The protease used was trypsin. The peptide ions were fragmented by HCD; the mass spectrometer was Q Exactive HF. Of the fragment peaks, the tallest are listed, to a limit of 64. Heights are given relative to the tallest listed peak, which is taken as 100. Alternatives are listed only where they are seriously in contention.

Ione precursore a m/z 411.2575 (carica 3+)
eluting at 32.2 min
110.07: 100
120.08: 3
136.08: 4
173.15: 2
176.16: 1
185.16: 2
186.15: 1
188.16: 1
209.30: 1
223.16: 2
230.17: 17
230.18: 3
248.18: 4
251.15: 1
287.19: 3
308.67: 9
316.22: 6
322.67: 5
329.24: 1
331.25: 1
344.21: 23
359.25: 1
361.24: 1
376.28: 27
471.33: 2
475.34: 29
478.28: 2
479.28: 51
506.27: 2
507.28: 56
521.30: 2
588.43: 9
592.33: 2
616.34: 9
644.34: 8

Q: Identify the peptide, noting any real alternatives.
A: (tmt)-GGYHLVK(tmt)
Reliability: 0.99

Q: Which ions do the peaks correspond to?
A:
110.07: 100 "H immonium"
120.08: 3 "?"
136.08: 4 "Y immonium"
173.15: 2 "?"
176.16: 1 "?"
185.16: 2 "?"
186.15: 1 "?"
188.16: 1 "?"
209.30: 1 "?"
223.16: 2 "int. HL-CO"
230.17: 17 "intact tag"
230.18: 3 "?"
248.18: 4 "?"
251.15: 1 "int. HL"
287.19: 3 "b1"
308.67: 9 "?"
316.22: 6 "a2"
322.67: 5 "b4²⁺"
329.24: 1 "?"
331.25: 1 "?"
344.21: 23 "b2"
359.25: 1 "y1-NH3"
361.24: 1 "?"
376.28: 27 "y1"
471.33: 2 "?"
475.34: 29 "y2"
478.28: 2 "?"
479.28: 51 "a3"
506.27: 2 "?"
507.28: 56 "b3"
521.30: 2 "?"
588.43: 9 "y3"
592.33: 2 "?"
616.34: 9 "a4"
644.34: 8 "b4"

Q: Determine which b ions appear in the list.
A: b1, b2, b3 and b4.